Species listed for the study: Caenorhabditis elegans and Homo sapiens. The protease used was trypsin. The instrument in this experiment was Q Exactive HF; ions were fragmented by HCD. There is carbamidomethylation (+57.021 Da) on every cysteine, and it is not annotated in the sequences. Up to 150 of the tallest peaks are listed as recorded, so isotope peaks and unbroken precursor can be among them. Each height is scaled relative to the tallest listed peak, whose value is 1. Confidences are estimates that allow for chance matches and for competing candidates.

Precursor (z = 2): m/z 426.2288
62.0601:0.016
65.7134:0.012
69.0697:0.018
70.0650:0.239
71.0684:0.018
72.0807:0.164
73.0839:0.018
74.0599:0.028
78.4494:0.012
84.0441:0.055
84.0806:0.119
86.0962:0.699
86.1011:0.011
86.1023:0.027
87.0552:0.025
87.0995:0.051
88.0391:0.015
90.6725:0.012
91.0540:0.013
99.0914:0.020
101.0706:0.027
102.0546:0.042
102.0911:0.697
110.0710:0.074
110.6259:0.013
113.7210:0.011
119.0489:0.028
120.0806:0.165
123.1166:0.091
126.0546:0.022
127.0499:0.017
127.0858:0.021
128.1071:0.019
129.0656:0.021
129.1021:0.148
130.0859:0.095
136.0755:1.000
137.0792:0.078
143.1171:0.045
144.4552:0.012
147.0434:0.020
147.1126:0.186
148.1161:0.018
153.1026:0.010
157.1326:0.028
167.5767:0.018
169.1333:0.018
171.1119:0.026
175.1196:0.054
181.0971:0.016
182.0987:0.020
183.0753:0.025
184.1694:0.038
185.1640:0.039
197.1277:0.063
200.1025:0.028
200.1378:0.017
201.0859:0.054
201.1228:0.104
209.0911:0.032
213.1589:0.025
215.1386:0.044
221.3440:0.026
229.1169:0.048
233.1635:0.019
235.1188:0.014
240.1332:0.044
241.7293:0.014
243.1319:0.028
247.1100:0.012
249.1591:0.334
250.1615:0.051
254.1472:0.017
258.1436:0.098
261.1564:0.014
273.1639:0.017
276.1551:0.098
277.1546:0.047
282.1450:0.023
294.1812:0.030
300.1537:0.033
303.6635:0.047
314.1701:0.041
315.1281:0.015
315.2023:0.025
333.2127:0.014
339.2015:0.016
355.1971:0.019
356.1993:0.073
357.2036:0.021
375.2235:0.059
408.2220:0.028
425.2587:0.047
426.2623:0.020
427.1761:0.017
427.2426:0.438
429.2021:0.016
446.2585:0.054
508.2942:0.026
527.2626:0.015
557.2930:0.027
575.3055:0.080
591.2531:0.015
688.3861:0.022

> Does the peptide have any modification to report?
No, nothing to report.

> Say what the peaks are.
| m/z | ion |
|---|---|
| 147.1126 | y1 |
| 276.1551 | y2 |
| 375.2235 | y3 |
| 446.2585 | y4 |
| 575.3055 | y5 |
| 688.3861 | y6 |
| 277.1546 | b2 |
| 129.1021 | y1-H2O |
| 130.0859 | y1-NH3 |
| 258.1436 | y2-H2O |
| 557.2930 | y5-H2O |
| 249.1591 | a2 |
| 143.1171 | internal AV-CO |
| 171.1119 | internal AV |
| 183.0753 | internal EA-H2O |
| 201.0859 | internal EA |
| 201.1228 | internal VE-CO |
| 215.1386 | internal LE-CO |
| 229.1169 | internal VE |
| 243.1319 | internal LE |
| 282.1450 | internal EAV-H2O |
| 300.1537 | internal EAV |
| 314.1701 | internal LEA |
| 72.0807 | immonium V |
| 84.0441 | immonium E-H2O |
| 84.0806 | immonium K-NH3 |
| 86.0962 | immonium L/I |
| 102.0546 | immonium E |
| 136.0755 | immonium Y |
| 73.0839 | immonium V iso1 |
| 137.0792 | immonium Y iso1 |
| 148.1161 | y1 iso1 |
| 250.1615 | a2 iso1 |

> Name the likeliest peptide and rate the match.
YLEAVEK
Posterior probability: 99%